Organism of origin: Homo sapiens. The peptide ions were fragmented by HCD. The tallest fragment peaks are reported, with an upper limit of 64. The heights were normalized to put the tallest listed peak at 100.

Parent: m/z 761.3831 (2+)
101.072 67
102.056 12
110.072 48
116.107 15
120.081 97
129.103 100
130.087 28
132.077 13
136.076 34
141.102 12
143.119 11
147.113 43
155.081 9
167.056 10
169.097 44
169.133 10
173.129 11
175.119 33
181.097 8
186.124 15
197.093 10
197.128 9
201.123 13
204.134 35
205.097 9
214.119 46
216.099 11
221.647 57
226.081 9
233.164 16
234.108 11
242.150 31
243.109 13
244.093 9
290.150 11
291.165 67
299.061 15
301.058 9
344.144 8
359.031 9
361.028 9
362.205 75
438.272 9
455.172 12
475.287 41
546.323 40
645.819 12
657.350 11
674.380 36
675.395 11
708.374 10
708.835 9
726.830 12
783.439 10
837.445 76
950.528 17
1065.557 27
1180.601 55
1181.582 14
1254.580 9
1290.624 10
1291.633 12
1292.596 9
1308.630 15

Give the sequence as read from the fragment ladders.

For precursor m/z 761.3831 and charge 2+: neutral mass 1520.752 Da.

The y ions, taken from the C-terminus, build up from water plus a proton (19.018):
y1 147.113: +128.095 = K
y2 204.134: +57.021 = G
y3 291.165: +87.031 = S
y4 362.205: +71.040 = A
y5 475.287: +113.082 = L/I
y6 546.323: +71.036 = A
y7 674.380: +128.057 = Q
y8 837.445: +163.065 = Y
y9 950.528: +113.083 = L/I
y10 1065.557: +115.029 = D
y12 1308.630: +243.073 = tentatively D + Q, or E + N, order unknown
Difference between MH+ and the last y ion: 213.13 = tentatively G + R, or N + V, order unknown

That gives <gap 213.13><gap 243.073>DLYQALASGK; these steps do not settle the rest. Each L may be isoleucine.

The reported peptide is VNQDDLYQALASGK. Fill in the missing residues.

- VN: calculated 213.111, observed 213.13
- QD: calculated 243.086, observed 243.073
Whole peptide: calculated 1520.747 Da, measured 1520.752.

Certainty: 0.99
Assignments: 101.072 [immonium Q], 129.103 [y1-H2O], 130.087 [y1-NH3], 136.076 [immonium Y], 147.113 [y1], 186.124 [a2], 197.093 [b2-NH3], 204.134 [y2], 214.119 [b2], 216.099 [internal ASG], 243.109 [internal NQ], 244.093 [internal QD], 291.165 [y3], 344.144 [internal DDL], 362.205 [y4], 475.287 [y5], 546.323 [y6], 645.819 [y12-H2O 2+], 657.350 [y7-NH3], 674.380 [y7], 837.445 [y8], 950.528 [y9], 1065.557 [y10], 1290.624 [y12-H2O], 1291.633 [y12-H2O isotope], 1308.630 [y12]